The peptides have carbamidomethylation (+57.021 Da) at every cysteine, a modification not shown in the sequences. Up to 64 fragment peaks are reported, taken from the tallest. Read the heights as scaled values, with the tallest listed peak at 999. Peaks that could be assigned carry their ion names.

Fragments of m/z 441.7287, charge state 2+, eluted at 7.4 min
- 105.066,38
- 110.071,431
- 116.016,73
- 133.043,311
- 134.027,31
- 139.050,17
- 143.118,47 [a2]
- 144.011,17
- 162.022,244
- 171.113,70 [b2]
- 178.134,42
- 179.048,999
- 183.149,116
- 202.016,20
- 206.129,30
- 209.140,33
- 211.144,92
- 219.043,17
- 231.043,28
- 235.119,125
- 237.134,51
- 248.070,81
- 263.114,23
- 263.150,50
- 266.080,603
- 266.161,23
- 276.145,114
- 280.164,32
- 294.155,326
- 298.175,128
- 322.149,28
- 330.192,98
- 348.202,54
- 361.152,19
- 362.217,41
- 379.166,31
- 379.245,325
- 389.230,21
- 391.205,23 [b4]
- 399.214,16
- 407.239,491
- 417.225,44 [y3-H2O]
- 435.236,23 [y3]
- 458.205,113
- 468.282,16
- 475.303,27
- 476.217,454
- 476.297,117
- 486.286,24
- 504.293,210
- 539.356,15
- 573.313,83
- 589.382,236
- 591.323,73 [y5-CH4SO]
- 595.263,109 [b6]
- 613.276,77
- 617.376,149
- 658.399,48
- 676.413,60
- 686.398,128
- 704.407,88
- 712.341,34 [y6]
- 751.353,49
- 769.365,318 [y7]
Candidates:
* LGGYGM[+15.9949]LR | 0.90
Modified residues: oxidation on M6; Cleavages seen: 5 of 7; Precursor neutral mass: 881.443 Da

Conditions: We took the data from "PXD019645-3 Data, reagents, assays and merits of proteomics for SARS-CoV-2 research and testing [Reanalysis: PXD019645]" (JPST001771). Experimental condition: material: cells. enzyme=trypsin. The measurements were made on Orbitrap Fusion Lumos.